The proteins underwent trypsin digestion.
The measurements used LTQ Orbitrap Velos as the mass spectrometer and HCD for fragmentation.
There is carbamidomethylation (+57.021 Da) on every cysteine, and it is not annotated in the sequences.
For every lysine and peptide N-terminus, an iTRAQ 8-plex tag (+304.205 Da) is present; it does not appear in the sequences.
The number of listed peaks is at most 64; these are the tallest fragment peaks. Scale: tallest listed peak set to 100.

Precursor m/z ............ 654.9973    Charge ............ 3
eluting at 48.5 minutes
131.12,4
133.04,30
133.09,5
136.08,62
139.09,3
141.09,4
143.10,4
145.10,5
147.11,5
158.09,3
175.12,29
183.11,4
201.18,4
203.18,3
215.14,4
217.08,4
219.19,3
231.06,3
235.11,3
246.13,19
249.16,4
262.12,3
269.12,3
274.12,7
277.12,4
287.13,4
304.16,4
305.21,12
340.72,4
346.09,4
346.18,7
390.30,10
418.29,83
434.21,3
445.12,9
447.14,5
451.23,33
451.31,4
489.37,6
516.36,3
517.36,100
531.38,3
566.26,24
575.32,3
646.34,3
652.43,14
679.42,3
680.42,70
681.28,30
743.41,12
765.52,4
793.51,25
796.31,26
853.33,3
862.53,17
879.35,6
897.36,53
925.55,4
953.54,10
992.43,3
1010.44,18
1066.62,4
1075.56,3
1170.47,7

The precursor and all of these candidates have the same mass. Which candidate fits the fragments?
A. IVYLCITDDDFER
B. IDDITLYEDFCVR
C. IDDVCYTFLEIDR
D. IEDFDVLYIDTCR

A - IVYLCITDDDFER.

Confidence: 99%
Ions assigned:
133.04  immonium C(cam)
136.08  immonium Y
158.09  y1-17
175.12  y1
215.14  int IT
217.08  int TD
231.06  int DD
246.13  int LC-28
274.12  int LC
277.12  int FE
287.13  y2-17
304.16  y2
305.21  intact tag
346.09  int DDD
390.30  a1
418.29  b1
434.21  y3-17
447.14  int TDDD
451.23  y3
489.37  a2
517.36  b2
566.26  y4
652.43  a3
680.42  b3
681.28  y5
765.52  a4
793.51  b4
796.31  y6
879.35  y7-18
897.36  y7
925.55  a5
953.54  b5
992.43  y8-18
1010.44  y8
1066.62  b6
1170.47  y9